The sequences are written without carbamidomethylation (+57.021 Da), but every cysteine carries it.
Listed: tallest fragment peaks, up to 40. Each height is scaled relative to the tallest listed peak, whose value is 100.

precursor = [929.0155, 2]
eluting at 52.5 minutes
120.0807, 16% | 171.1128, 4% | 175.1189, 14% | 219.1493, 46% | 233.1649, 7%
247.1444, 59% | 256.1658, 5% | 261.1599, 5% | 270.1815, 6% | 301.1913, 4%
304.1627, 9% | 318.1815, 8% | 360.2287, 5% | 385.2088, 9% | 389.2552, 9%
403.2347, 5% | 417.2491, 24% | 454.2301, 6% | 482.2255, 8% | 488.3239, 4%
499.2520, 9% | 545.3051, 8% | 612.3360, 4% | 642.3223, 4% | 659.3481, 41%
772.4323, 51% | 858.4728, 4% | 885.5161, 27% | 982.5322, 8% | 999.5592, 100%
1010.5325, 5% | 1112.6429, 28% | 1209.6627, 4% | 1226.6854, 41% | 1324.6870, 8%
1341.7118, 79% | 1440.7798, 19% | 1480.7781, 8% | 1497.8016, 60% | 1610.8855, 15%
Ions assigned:
175.1189  y1
304.1627  y2
545.3051  y4
659.3481  y5
772.4323  y6
885.5161  y7
999.5592  y8
1112.6429  y9
1226.6854  y10
1341.7118  y11
1497.8016  y13
1610.8855  y14
247.1444  b2
360.2287  b3
417.2491  b4
858.4728  b8
1440.7798  b13
642.3223  y5-17
982.5322  y8-17
1209.6627  y10-17
1324.6870  y11-17
1480.7781  y13-17
219.1493  a2
389.2552  a4
171.1128  int IG
233.1649  int FI-28
261.1599  int FI
270.1815  int IGV
318.1815  int FIG
385.2088  int IGVD
120.0807  immonium F
Matches:
1) VFIGVDNINIINQLER (0.99)
Calculated monoisotopic mass: 1856.0156 Da
Precursor mass error: +0.5 ppm
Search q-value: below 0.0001
Measured neutral mass: 1856.016 Da

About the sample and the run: The sample is from Prevotella intermedia ATCC 25611 = DSM 20706. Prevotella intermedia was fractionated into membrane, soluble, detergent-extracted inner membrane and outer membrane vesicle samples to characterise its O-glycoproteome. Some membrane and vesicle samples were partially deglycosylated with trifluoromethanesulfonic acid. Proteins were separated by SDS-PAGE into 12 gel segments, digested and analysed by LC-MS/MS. Recorded for this sample: strain: ATCC 25611. The peptides result from digestion with trypsin. The instrument in this experiment was Orbitrap Fusion Lumos.